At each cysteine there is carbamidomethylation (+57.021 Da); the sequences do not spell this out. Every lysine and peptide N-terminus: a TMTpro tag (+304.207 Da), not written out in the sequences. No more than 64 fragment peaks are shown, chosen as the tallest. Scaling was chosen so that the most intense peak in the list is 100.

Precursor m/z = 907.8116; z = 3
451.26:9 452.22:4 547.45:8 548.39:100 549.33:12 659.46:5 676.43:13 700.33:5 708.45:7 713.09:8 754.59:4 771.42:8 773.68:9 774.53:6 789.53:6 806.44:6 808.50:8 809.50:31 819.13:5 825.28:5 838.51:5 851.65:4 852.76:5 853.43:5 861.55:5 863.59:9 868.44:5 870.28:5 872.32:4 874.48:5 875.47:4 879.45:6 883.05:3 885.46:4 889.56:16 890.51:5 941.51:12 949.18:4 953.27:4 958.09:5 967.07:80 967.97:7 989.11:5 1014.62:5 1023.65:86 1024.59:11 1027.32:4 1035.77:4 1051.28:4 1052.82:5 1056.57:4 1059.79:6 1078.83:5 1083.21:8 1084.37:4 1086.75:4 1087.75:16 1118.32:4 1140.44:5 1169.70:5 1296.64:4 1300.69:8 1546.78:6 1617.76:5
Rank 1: M[+15.9949]FTAGIDLMDMASDILQPK
Reliability: 99%
Mods: oxidation on M1
Formula: C107[13C]14H199N23[15N]4O36S3
Theoretical neutral mass: 2720.4084 Da
Precursor mass error: +1.7 ppm
Explained intensity: 64%
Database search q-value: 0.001
From protein: Delta(3,5)-Delta(2,4)-dienoyl-CoA isomerase, mitochondrial (ECH1, Q13011)
Observed mass: 2720.413 Da
Residues whose order the peaks leave open: M1-T3, G5-I6, S13-I15
Matched peaks:
451.26 9 y1
452.22 4 ?
547.45 8 ?
548.39 100 y2
549.33 12 y2 isotope
659.46 5 y3-NH3
676.43 13 y3
700.33 5 b3
708.45 7 b10++
713.09 8 ?
754.59 4 ?
771.42 8 b4
773.68 9 b11++
774.53 6 ?
789.53 6 y4
806.44 6 ?
808.50 8 ?
809.50 31 b12++
819.13 5 ?
825.28 5 ?
838.51 5 ?
851.65 4 ?
852.76 5 ?
853.43 5 ?
861.55 5 ?
863.59 9 ?
868.44 5 ?
870.28 5 ?
872.32 4 ?
874.48 5 ?
875.47 4 ?
879.45 6 ?
883.05 3 ?
885.46 4 ?
889.56 16 ?
890.51 5 ?
941.51 12 b6
949.18 4 ?
953.27 4 ?
958.09 5 ?
967.07 80 b15++
967.97 7 ?
989.11 5 ?
1014.62 5 ?
1023.65 86 b16++
1024.59 11 ?
1027.32 4 ?
1035.77 4 ?
1051.28 4 ?
1052.82 5 ?
1056.57 4 b7
1059.79 6 ?
1078.83 5 ?
1083.21 8 ?
1084.37 4 ?
1086.75 4 y7-H2O
1087.75 16 b17++
1118.32 4 ?
1140.44 5 ?
1169.70 5 b8
1296.64 4 ?
1300.69 8 b9
1546.78 6 b11
1617.76 5 b12

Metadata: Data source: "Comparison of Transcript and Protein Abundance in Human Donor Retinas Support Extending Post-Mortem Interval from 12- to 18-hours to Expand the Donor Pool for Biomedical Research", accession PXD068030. Taxon: Homo sapiens. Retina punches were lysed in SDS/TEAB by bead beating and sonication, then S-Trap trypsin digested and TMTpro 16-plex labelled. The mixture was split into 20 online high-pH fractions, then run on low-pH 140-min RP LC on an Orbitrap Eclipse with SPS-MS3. Sample conditions: material: retina (macular punch inferior to fovea); mixed in multiplex: post-mortem interval 12 h and 18 h, 7 donors; fraction: high pH fraction 32% acetonitrile. enzyme=trypsin. The peptide ions were fragmented by CID; the mass spectrometer was Orbitrap Eclipse. The fragment scans are low resolution (about ±0.5 m/z).